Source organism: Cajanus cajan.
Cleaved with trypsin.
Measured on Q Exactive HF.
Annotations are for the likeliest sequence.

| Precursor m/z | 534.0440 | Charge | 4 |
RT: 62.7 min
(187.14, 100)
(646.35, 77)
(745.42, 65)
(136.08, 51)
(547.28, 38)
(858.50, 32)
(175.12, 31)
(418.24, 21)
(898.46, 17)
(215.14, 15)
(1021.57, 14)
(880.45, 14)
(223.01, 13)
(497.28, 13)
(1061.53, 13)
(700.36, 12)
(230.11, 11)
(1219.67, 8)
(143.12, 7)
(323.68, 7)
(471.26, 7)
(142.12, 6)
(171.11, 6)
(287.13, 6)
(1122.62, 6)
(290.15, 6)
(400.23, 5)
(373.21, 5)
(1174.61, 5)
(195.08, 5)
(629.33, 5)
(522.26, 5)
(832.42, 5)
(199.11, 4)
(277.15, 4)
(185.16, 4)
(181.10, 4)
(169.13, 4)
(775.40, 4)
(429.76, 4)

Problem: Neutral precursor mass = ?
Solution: 2132.147 Da, which is the difference m/z − 1.00728 multiplied by 4.

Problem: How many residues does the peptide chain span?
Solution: 19 residues long.

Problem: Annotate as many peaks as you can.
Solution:
175.12	y1 +R
290.15	y2 +D
418.24	y3 +K
547.28	y4 +E
646.35	y5 +V
323.68	y5^2+
745.42	y6 +V
373.21	y6^2+
858.50	y7 +L
429.76	y7^2+
1021.57	y8 +Y
1122.62	y9 +T
1219.67	y10 +P
215.14	b2 +TL
400.23	y3-H2O
629.33	y5-NH3
187.14	a2
143.12	int(GL-CO)
171.11	int(GL)
181.10	int(PT-H2O)
199.11	int(PT)
230.11	int(TQ)
277.15	int(YL)
287.13	int(TQG)
136.08	Imm-Y

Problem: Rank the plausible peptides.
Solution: TLTQGLKGDPTYLVVEKDR - almost certain, 99%

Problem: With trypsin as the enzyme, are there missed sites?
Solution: 2 in total, after K7 and K17.